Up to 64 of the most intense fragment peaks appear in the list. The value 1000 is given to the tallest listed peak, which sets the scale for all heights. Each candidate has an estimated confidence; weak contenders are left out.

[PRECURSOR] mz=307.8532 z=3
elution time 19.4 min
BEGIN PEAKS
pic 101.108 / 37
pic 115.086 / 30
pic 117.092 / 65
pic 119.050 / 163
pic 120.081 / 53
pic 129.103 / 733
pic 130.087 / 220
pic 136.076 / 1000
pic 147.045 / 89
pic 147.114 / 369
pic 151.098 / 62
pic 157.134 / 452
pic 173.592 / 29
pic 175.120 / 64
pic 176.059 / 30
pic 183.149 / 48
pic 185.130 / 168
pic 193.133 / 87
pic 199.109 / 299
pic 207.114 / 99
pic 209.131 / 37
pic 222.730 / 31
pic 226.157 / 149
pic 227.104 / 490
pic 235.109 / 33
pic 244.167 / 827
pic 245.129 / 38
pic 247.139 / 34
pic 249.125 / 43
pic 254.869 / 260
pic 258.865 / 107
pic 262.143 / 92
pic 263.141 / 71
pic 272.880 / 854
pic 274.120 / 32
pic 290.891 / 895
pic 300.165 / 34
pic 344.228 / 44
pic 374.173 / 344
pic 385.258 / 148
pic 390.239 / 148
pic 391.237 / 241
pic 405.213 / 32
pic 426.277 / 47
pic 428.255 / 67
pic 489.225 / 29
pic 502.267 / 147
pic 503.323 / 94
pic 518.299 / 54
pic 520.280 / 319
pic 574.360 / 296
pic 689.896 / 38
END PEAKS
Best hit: YALALKDK (prob. 99%)
Modifications: none | Elemental formula: C43H72N10O12 | Theoretical neutral mass: 920.5331 Da | Bond coverage: 6 of 7 | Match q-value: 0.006 | Protein match: Mitochondrial import receptor subunit TOM70 (TOM70, P07213) | Protein positions: 98-105 | Protein's organism: Saccharomyces cerevisiae | Order taken from the database: Y1-A2
Peak labels: 136.076 -> imm Y, 129.103 -> y1-H2O, 147.114 -> y1, 574.360 -> y5, 130.087 -> y1-NH3, 390.239 -> y3, 207.114 -> a2, 503.323 -> y4, 262.143 -> y2, 428.255 -> int ALKD, 344.228 -> y6^2+, 101.108 -> imm K, 235.109 -> b2

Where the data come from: The sample was prepared from Saccharomyces cerevisiae. The sample: material: mitochondria; genotype: fmp40 deletion; method: Orbitrap Exploris 480, DDA positive mode. The protein sample was treated with trypsin for digestion. The fragmentation method was HCD.